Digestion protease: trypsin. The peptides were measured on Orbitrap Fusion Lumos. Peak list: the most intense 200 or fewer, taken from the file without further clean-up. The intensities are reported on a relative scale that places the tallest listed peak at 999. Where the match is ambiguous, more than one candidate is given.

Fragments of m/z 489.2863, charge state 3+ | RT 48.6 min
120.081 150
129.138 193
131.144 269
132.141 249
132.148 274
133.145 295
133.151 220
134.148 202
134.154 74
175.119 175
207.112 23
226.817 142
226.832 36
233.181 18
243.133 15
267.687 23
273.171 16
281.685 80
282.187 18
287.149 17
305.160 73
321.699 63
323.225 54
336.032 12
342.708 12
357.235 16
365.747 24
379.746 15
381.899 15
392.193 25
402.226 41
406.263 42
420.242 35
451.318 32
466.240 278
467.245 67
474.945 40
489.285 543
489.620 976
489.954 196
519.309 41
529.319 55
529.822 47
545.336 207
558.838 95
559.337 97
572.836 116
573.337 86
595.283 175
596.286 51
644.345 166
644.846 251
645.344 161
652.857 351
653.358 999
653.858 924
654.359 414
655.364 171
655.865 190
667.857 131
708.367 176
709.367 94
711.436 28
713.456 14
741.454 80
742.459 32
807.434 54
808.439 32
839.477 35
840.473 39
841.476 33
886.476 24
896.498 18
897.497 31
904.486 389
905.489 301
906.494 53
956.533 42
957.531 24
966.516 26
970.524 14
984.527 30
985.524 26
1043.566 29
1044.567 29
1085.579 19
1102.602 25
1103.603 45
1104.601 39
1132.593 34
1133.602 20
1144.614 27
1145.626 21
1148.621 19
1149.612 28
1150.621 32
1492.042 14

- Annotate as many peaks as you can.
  [(120.081, "imm F"), (129.138, "tag reporter"), (131.144, "tag reporter"), (132.141, "tag reporter"), (132.148, "tag reporter"), (133.145, "tag reporter"), (133.151, "tag reporter"), (134.148, "tag reporter"), (134.154, "tag reporter"), (175.119, "y1+"), (273.171, "b2-NH3++"), (281.685, "b2++"), (282.187, "b2++ M+1"), (305.160, "y2-NH3+"), (321.699, "b3-NH3++"), (379.746, "b4++"), (392.193, "y3-NH3+"), (406.263, "b1+"), (466.240, "y4+"), (467.245, "y4+ M+1"), (489.285, "precursor+++"), (529.319, "b7++"), (529.822, "b7++ M+1"), (545.336, "b2-NH3+"), (572.836, "b8++"), (573.337, "b8++ M+1"), (595.283, "y5+"), (596.286, "y5+ M+1"), (708.367, "y6+"), (709.367, "y6+ M+1"), (741.454, "b4-NH3+"), (742.459, "b4-NH3+ M+1"), (807.434, "y7+"), (808.439, "y7+ M+1"), (886.476, "y8-H2O+"), (904.486, "y8+"), (905.489, "y8+ M+1"), (906.494, "y8+ M+2"), (1043.566, "y9-NH3+"), (1044.567, "y9-NH3+ M+1")]

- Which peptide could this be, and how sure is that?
  - (+304.21)-TRPVLEGSFR [almost certain]

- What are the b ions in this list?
  b1, b2, b4, b7 and b8.